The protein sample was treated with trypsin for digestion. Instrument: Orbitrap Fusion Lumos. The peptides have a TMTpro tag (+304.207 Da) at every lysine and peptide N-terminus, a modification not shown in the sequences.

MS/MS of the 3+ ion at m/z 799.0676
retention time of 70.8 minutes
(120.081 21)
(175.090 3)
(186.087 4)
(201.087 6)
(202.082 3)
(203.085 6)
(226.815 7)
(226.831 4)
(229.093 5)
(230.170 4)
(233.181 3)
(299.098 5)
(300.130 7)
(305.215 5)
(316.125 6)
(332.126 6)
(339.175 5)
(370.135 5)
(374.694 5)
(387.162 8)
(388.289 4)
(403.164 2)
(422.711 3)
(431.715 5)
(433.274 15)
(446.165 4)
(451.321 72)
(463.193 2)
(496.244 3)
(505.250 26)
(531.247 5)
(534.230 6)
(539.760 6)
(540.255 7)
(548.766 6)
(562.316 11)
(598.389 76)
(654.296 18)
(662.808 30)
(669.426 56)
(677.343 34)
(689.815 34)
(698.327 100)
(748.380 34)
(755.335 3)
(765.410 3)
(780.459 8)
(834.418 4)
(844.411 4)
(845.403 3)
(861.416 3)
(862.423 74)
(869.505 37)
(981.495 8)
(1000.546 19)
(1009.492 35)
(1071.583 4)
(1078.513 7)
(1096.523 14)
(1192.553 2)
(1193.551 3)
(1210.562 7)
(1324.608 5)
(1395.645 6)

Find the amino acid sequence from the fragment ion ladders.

Precursor at m/z 799.0676 and 3+, hence neutral mass 2394.181 Da.

The y-ion series, read from the C-terminus, with a start of 19.018 (water plus a proton):
y1 451.321: +432.303 = K(+304.21)
y2 598.389: +147.068 = F
y3 669.426: +71.037 = A
y5 869.505: +200.079 = a gap, perhaps A + E, or C + P
y6 1000.546: +131.041 = M
y7 1071.583: +71.037 = A
What remains between the final y ion and the whole peptide (MH+)? 1323.61 = an open gap

b ions read from the N-terminal end; the starting point is a proton (1.007):
b1 433.274: +432.267 = Q with the terminal +304.21
b2 562.316: +129.042 = E
b3 677.343: +115.027 = D
b4 748.380: +71.037 = A
b5 862.423: +114.043 = N
b6 1009.492: +147.069 = F
b7 1096.523: +87.031 = S
b8 1210.562: +114.039 = N
b9 1324.608: +114.046 = N
b10 1395.645: +71.037 = A

These steps get as far as QEDANFSNNAM{200.079}AFK, leaving the gaps open.

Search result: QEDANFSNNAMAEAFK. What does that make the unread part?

AE weighs 200.080, for the gap of 200.079.
The peptide's calculated mass is 2394.177 Da.

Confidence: confident
Annotated peaks: 451.321 y1; 598.389 y2; 669.426 y3; 869.505 y5; 1000.546 y6; 1071.583 y7; 433.274 b1; 562.316 b2; 677.343 b3; 748.380 b4; 862.423 b5; 1009.492 b6; 1096.523 b7; 1210.562 b8; 1324.608 b9; 1395.645 b10; 780.459 y4-H2O; 844.411 b5-H2O; 845.403 b5-NH3; 1078.513 b7-H2O; 1192.553 b8-H2O; 1193.551 b8-NH3; 981.495 a6; 175.090 AM-CO internal; 186.087 AN internal; 201.087 AE internal; 202.082 SN internal; 203.085 AM internal; 229.093 NN internal; 300.130 NNA internal; 316.125 SNN internal; 332.126 MAE internal; 387.162 SNNA internal; 403.164 AMAE internal; 463.193 NFSN internal; 120.081 F immonium; 305.215 cleaved tag